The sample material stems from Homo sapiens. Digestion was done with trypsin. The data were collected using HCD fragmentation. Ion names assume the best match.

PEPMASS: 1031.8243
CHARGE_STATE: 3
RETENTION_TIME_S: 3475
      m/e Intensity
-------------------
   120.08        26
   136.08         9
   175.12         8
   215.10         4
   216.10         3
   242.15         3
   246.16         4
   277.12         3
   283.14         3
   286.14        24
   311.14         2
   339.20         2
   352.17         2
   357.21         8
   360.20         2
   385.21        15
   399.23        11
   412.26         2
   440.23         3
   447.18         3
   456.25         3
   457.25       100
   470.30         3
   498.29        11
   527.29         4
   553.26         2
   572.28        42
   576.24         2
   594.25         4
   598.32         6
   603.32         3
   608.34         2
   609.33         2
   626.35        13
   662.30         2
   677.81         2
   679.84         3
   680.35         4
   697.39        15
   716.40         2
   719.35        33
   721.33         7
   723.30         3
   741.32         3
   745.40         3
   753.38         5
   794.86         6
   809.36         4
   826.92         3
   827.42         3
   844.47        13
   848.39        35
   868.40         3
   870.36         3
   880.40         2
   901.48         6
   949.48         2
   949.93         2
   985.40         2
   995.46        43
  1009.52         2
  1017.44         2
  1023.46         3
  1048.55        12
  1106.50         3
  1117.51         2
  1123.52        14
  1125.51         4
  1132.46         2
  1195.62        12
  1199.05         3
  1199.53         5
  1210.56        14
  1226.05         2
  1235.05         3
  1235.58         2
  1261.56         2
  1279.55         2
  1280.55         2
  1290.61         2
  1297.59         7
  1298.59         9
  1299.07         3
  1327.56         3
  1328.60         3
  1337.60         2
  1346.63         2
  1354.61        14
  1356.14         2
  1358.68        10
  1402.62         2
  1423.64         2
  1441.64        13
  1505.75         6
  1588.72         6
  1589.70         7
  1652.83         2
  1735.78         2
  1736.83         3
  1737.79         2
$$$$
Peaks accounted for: y4+ 457.25, y8+ 995.46, y5+ 572.28, y7+ 848.39, y6+ 719.35, imm(F) 120.08, b3+ 286.14, b7+ 697.39, b4+ 385.21, y9+ 1123.52, y12+ 1354.61, y10+ 1210.56, y13+ 1441.64, b8+ 844.47, b6+ 626.35, b11+ 1195.62, b10+ 1048.55, b5+ 498.29, int. DAVL 399.23, b12+ 1358.68, imm(Y) 136.08, y22++ 1298.59, a4+ 357.21, y1+ 175.12, y13++ 721.33, y11+ 1297.59, b13+ 1505.75, y14+ 1588.72, b9+ 901.48, y14++ 794.86, b2+ 215.10, y2+ 246.16, y19++ 1125.51, int. FE 277.12, y15++ 868.40, int. PNA 283.14, a5+ 470.30, y20++ 1199.05, y4-NH3+ 440.23, int. LQ 242.15, y17++ 1023.46, y9-NH3+ 1106.50, int. SQ 216.10, y21-NH3++ 1226.05, y11-NH3+ 1280.55, int. FGF 352.17, y12++ 677.81, y3+ 360.20, y16++ 949.93, int. FY 311.14, b14+ 1652.83, y15+ 1735.78, y23-NH3++ 1346.63, int. AVLQ 412.26, b6-NH3+ 609.33, y13-H2O+ 1423.64, y9-H2O++ 553.26, b6-H2O+ 608.34
Proposed sequence: VDAVLQAFGFFYFFSGSSQFEFDPNAR (confidence 0.99)
PTMs: none
Calculated mass: 3092.4345 Da
Intensity explained: 84%
Backbone bonds with an ion: 25 of 26
From protein: Stromelysin-2 (MMP10, P09238)
Residues: 436-462
Order taken from the database: V1-D2